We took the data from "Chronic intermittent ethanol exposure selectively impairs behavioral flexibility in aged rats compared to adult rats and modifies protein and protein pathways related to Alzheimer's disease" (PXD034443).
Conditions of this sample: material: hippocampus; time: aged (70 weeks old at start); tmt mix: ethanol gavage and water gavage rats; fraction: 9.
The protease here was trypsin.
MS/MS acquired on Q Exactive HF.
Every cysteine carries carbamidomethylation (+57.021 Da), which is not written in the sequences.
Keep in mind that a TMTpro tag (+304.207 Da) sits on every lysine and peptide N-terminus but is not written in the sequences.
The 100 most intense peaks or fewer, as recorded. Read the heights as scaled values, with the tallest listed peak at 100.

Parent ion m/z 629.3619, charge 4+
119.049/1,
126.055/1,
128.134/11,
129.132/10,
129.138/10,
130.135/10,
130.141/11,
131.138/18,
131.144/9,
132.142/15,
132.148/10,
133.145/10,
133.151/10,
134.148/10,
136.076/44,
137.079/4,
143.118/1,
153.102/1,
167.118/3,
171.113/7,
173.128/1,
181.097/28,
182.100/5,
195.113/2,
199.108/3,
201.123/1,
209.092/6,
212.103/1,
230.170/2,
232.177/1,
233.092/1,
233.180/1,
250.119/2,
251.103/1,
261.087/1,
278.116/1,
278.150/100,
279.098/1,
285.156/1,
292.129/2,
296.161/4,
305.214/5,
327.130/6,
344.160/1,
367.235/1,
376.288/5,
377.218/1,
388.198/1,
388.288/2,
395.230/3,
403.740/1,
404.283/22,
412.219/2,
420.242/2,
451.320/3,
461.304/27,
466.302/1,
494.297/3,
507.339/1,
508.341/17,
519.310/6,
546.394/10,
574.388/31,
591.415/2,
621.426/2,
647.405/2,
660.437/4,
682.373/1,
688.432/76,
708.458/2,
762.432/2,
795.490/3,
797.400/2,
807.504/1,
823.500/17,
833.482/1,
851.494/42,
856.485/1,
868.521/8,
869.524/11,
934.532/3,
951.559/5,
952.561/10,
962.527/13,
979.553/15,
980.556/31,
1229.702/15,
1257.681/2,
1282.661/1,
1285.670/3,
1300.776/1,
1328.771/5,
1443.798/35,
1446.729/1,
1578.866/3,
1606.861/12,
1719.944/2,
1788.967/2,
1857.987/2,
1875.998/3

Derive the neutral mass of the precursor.
2513.418 Da, which is the difference m/z − 1.00728 multiplied by 4.

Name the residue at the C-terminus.
K = lysine.

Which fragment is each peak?
136.076 [immonium Y]; 1443.798 [b(7)]; 131.138 [reporter]; 508.341 [y(2)]; 1229.702 [b(5)]; 132.142 [reporter]; 1606.861 [b(8)]; 128.134 [reporter]; 130.141 [reporter]; 133.151 [reporter]; 129.132 [reporter]; 132.148 [reporter]; 129.138 [reporter]; 130.135 [reporter]; 134.148 [reporter]; 133.145 [reporter]; 131.144 [reporter]; 519.310 [b(2)]; 1328.771 [b(6)]; 305.214 [intact tag]; 137.079 [immonium Y+i]; 1578.866 [a(8)]; 451.320 [y(1)]; 795.490 [y(5)]; 1875.998 [b(11)-H2O]; 797.400 [b(4)]; 621.426 [y(3)]; 708.458 [y(4)]; 762.432 [internal DKVD]; 1719.944 [b(9)]; 1788.967 [b(10)-H2O]; 420.242 [b(1)]; 647.405 [internal DKV]; 682.373 [b(3)]; 1300.776 [a(6)]

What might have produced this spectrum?
DVYDKVDYLSSLGK - 99%

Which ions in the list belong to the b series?
b1, b2, b3, b4, b5, b6, b7, b8 and b9.

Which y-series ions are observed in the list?
y1, y2, y3, y4 and y5.